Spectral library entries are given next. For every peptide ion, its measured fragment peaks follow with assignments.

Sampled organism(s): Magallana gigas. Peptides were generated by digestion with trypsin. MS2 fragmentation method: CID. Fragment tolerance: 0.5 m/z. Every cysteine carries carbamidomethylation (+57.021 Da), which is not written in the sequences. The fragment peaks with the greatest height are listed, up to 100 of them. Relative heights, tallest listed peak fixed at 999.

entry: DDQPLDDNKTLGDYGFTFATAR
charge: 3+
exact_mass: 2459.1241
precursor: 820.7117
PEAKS
418.4 (73) (y4), 551.4 (103), 552.4 (92), 554.4 (52), 565.3 (107) (y5),
566.3 (80), 569.2 (59) (b5), 594.4 (167), 628.5 (58) (b11++), 630.4 (85),
660.6 (85), 663.6 (73), 666.4 (232) (y6), 667.4 (75) (y6 isotope), 684.4 (60) (b6),
693.5 (69), 701.5 (115) (y19+++ or y13-H2O++), 705.5 (53), 714.5 (85) (b13++), 721.4 (65),
722.3 (51), 734.3 (94), 738.5 (125), 739.4 (79), 741.6 (78),
743.7 (53), 744.7 (89), 750.4 (72), 765.6 (56), 772.2 (65),
773.3 (71), 777.6 (73), 782.3 (62), 783.6 (64), 784.7 (79),
785.6 (185), 786.6 (151), 787.6 (136), 788.6 (91), 790.3 (68),
791.5 (112), 794.5 (177), 796.2 (225) (b14++), 797.1 (78), 802.6 (164),
803.5 (197), 804.5 (120), 805.7 (92), 806.6 (121), 807.5 (55),
808.6 (138), 809.4 (139), 811.6 (280), 813.5 (120) (y7), 849.5 (87),
850.5 (51), 852.5 (54) (y8-H2O), 870.5 (357) (y8), 871.5 (147) (y8 isotope), 872.6 (59),
884.7 (109), 888.7 (81), 889.6 (143), 898.0 (140) (b16++), 899.2 (71),
907.5 (53), 930.6 (54), 939.7 (86), 946.7 (130) (y17++), 948.6 (186) (b17++),
955.8 (58), 964.7 (153), 965.6 (88), 986.6 (57), 1002.9 (55),
1012.6 (106), 1013.5 (80), 1014.7 (83), 1022.7 (87), 1033.6 (109) (y9),
1038.2 (126), 1039.0 (91), 1042.8 (115), 1048.7 (71), 1051.8 (999) (y19++),
1052.6 (328), 1057.7 (114) (b19++), 1069.5 (219), 1070.5 (116), 1088.7 (87),
1089.6 (90), 1090.6 (52), 1107.8 (117), 1108.7 (155), 1117.3 (414),
1118.2 (225), 1182.6 (56), 1205.6 (91) (y11), 1206.5 (52) (y11 isotope), 1285.6 (65)
Posterior probability: 0.99

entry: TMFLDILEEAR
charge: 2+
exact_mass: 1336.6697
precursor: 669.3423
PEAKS
205.0 (85) (a2), 233.1 (158) (b2), 246.3 (77) (y2), 261.2 (62), 335.2 (47),
374.3 (62), 375.3 (190) (y3), 376.3 (64) (y3 isotope), 380.2 (245) (b3), 465.3 (54) (a4),
469.2 (59), 475.3 (40) (b4-H2O), 487.3 (65) (y4-NH3), 488.4 (48), 493.3 (140) (b4),
504.2 (560) (y4), 505.3 (73) (y4 isotope), 517.5 (104), 518.3 (84), 522.3 (40),
553.3 (444) (y9++), 554.4 (38), 556.3 (38), 559.5 (58), 590.3 (117) (b5-H2O),
593.2 (41), 598.4 (41), 602.4 (61), 604.5 (47), 608.3 (173) (b5),
609.3 (55) (b5 isotope), 612.5 (45), 617.3 (619) (y5), 618.4 (132) (y5 isotope), 624.4 (48),
625.4 (77), 633.6 (69), 634.4 (40), 638.0 (53), 640.4 (49),
641.2 (50), 642.9 (51), 646.5 (58), 648.3 (65), 649.3 (42),
650.4 (125), 651.3 (209), 652.2 (173), 655.9 (41), 657.2 (85),
658.0 (62), 659.1 (68), 660.1 (450) (p-H2O++), 660.9 (82), 688.4 (38),
703.4 (158) (b6-H2O), 704.4 (53) (b6-H2O isotope), 711.6 (75), 712.4 (45), 721.4 (278) (b6),
722.4 (72) (b6 isotope), 730.4 (255) (y6), 731.4 (70) (y6 isotope), 733.6 (51), 757.6 (51),
758.6 (50), 759.5 (75), 796.9 (125), 800.5 (48), 816.4 (196) (b7-H2O),
817.4 (54) (b7-H2O isotope), 824.6 (40), 829.6 (44), 834.5 (310) (b7), 835.4 (119) (b7 isotope),
836.2 (58), 845.4 (782) (y7), 846.4 (187) (y7 isotope), 849.4 (42), 850.4 (39),
854.4 (68), 889.7 (39), 890.6 (45), 895.8 (44), 896.6 (84),
897.5 (47), 945.4 (70), 958.5 (492) (y8), 959.5 (120) (y8 isotope), 962.4 (90),
963.5 (217) (b8), 964.5 (65) (b8 isotope), 987.6 (42), 1075.5 (61), 1076.5 (72),
1092.5 (90) (b9), 1105.6 (999) (y9), 1106.5 (351) (y9 isotope), 1163.5 (70) (b10), 1164.5 (49) (b10 isotope)
Posterior probability: 0.99

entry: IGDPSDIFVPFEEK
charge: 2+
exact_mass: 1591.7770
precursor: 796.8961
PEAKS
286.2 (30) (b3), 300.2 (36), 413.3 (28), 539.3 (29), 560.3 (30),
567.1 (81) (b6-H2O), 585.2 (98) (b6), 623.4 (27), 628.5 (41), 631.3 (34) (y5-H2O),
645.5 (43), 649.3 (999) (y5), 650.3 (220) (y5 isotope), 652.2 (27), 654.5 (501) (y11++),
659.2 (59), 674.5 (29), 680.4 (47) (b7-H2O), 683.4 (50), 687.6 (33),
698.3 (270) (b7), 699.3 (56) (b7 isotope), 712.0 (109) (y12++), 718.6 (26), 720.9 (29),
730.2 (36), 732.4 (48), 733.4 (31), 737.2 (32), 739.1 (70),
740.2 (68), 744.5 (37), 745.2 (98), 748.4 (205) (y6), 749.4 (61) (y6 isotope),
750.2 (27), 752.4 (40), 754.5 (26), 761.4 (44), 762.2 (36),
764.2 (29), 765.3 (30), 768.5 (27), 769.6 (27), 771.6 (29),
772.5 (49), 773.6 (34), 774.6 (85), 775.6 (40), 777.9 (117),
778.6 (163), 779.4 (172), 780.4 (66), 781.5 (42), 782.5 (38),
784.6 (92), 785.6 (42), 786.8 (55), 787.6 (162), 788.5 (41),
827.7 (36), 828.4 (36), 831.4 (55), 832.3 (29), 845.4 (138) (b8),
846.3 (42) (b8 isotope), 863.6 (29), 881.5 (34), 891.9 (51), 892.6 (69),
895.5 (469) (y7), 896.5 (157) (y7 isotope), 916.6 (32), 917.7 (35), 920.5 (26),
926.6 (72), 927.7 (95), 936.6 (34), 944.4 (575) (b9), 945.5 (205) (b9 isotope),
998.6 (28), 1006.8 (53), 1008.5 (125) (y8), 1009.5 (58) (y8 isotope), 1056.2 (68),
1062.6 (28), 1063.6 (30), 1073.4 (28), 1074.2 (27), 1120.6 (59),
1121.6 (47), 1123.5 (63) (y9), 1124.5 (29) (y9 isotope), 1132.5 (55), 1133.5 (36),
1156.6 (26), 1168.5 (34), 1210.4 (33), 1307.6 (92) (y11), 1308.6 (47) (y11 isotope)
Posterior probability: 0.99